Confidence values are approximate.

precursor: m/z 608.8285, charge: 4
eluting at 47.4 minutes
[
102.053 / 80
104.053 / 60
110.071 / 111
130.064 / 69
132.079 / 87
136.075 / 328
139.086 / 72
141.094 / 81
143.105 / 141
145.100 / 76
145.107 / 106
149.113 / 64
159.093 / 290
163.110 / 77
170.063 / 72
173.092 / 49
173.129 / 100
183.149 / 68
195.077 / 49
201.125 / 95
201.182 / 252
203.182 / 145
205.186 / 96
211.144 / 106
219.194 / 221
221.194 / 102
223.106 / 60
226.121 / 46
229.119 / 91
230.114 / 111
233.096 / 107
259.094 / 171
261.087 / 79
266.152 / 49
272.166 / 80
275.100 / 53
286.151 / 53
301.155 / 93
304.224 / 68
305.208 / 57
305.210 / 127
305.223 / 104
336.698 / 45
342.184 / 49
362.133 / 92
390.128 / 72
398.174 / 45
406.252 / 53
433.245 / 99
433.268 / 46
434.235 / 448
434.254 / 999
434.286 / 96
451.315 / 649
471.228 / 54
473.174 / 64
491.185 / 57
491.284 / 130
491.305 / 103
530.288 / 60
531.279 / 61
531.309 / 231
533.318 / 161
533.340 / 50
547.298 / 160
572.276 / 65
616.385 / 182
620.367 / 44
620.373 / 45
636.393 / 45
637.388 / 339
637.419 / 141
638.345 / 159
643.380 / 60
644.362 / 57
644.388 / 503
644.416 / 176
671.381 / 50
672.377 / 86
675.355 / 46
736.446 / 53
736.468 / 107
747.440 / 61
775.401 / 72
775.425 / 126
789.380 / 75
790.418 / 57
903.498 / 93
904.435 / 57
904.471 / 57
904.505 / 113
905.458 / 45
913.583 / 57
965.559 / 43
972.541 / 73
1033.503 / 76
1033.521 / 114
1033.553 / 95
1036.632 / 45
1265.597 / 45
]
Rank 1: [+304.2054]-EPLMEEYSIATQVWK[+304.2054]
Estimated probability: 99%
PTMs: an iTRAQ 8-plex tag on the N-terminus and an iTRAQ 8-plex tag on K15
Chemical formula: C97[13C]14H174N24[15N]2O32S
Monoisotopic mass: 2431.2919 Da
Explained intensity: 40%
Protein: AMP deaminase (SIN3B, A0ABI7ZUY6)
Residues: 870-884
Protein's organism: Felis catus
Order taken from the database: Y7-A10, T11-Q12
Ions assigned:
mz,ion
434.254,b(1)
451.315,y(1)
644.388,b(3)
637.388,y(2)
136.075,imm. Y
159.093,imm. W
531.309,b(2)
616.385,a(3)
305.210,tag ion
775.425,b(4)
1033.521,b(6)
736.468,y(3)
434.286,y(1)-NH3
102.053,imm. E
390.128,int MEE
104.053,imm. M
904.471,b(5)
471.228,int PLME
406.252,a(1)
342.184,int PLM
620.373,y(2)-NH3
1265.597,b(8)-H2O
965.559,y(5)

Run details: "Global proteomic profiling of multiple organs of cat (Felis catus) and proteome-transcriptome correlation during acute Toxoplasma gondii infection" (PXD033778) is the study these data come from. Species of origin: Felis catus. Recorded for this sample: time: 7 days post-infection. The sample was digested using trypsin. MS/MS acquired on TripleTOF 5600.